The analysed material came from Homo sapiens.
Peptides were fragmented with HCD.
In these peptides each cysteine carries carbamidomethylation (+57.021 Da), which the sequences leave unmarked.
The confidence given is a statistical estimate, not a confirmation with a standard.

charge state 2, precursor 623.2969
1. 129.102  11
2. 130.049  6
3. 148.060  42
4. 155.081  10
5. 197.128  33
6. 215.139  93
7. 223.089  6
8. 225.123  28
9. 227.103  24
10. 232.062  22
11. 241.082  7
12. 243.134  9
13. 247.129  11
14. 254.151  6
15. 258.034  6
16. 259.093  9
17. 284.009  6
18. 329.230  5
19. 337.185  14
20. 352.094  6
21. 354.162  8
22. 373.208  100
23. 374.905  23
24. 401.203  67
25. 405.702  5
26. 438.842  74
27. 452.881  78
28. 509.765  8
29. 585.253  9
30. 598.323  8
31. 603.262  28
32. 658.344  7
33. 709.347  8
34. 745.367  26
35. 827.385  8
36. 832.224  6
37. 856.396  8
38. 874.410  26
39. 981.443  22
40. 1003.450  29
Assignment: EIEESKEPGVE (confident)
Modifications: none | Calculated mass: 1244.5772 Da | Cleavages seen: 7 of 10 | Protein: Serine/threonine-protein kinase VRK1 (VRK1, Q99986) | Location: 361-371 | Organism: Homo sapiens | Order not shown by the fragments: E1-I2, K6-E7, P8-G9
What each peak is:
215.14 a2
401.20 y4
148.06 y1
1003.45 y9
225.12 b2-H2O
745.37 y7
874.41 y8
227.10 internal-EP
981.44 b9-H2O
247.13 y2
155.08 internal-PG
243.13 b2
259.09 internal-EE
827.39 b7-H2O
354.16 b3-H2O
856.40 y8-H2O
658.34 y6
241.08 internal-EE-H2O
254.15 internal-PGV
130.05 y1-H2O